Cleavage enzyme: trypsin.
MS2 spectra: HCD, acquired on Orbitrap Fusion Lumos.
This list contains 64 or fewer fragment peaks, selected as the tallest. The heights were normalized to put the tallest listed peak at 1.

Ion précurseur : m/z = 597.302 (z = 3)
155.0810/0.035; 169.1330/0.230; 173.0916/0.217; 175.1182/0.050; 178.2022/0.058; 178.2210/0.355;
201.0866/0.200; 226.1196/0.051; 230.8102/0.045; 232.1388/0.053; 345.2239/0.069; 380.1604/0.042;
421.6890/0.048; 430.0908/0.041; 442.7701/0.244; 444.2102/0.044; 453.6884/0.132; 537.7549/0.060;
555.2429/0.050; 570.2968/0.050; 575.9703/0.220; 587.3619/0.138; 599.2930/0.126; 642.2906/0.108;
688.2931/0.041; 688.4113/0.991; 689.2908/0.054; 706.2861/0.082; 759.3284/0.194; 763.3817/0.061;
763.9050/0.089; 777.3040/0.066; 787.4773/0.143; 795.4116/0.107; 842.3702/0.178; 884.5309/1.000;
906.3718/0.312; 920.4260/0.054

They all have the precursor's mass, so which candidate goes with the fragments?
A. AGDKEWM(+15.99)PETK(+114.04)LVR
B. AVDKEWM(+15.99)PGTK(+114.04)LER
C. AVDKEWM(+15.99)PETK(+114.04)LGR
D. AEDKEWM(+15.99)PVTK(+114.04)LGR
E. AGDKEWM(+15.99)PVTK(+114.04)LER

Candidate D, AEDKEWM(+15.99)PVTK(+114.04)LGR. The b and y ions that match come to 1 for A, 1 for B, 5 for C, 14 for D and 1 for E.

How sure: 0.99
Assignments: y7+ 884.5309 | y5+ 688.4113 | b7+ 906.3718 | y7++ 442.7701 | p-CH4SO+++ 575.9703 | a2+ 173.0916 | b2+ 201.0866 | b6+ 759.3284 | b7-CH4SO+ 842.3702 | y6+ 787.4773 | y4+ 587.3619 | b7++ 453.6884 | y12++ 795.4116 | y3+ 345.2239 | y2+ 232.1388 | b5-H2O+ 555.2429 | y1+ 175.1182 | b4+ 444.2102